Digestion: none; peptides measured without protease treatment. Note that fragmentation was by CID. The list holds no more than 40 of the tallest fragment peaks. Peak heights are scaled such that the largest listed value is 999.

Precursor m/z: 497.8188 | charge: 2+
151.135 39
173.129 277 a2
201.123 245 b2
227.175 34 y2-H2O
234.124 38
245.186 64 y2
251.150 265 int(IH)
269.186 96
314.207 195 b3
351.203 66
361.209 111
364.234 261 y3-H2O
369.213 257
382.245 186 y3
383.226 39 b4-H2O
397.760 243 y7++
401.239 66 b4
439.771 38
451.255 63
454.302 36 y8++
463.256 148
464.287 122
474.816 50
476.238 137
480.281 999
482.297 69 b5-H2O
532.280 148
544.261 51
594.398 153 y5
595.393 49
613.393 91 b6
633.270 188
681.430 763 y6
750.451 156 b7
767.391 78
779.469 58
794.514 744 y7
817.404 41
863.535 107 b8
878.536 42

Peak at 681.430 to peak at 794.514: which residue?
A difference of 113.084 is observed; it matches leucine or isoleucine (L/I), residue mass 113.084.

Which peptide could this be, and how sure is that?
SLISVIHLI - 99%

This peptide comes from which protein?
CDP-diacylglycerol--inositol 3-phosphatidyltransferase (CDIPT, O14735), residues 187 to 195.

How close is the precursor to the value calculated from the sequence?
m/z calculated: 497.8184. Resulting error: +0.8 ppm.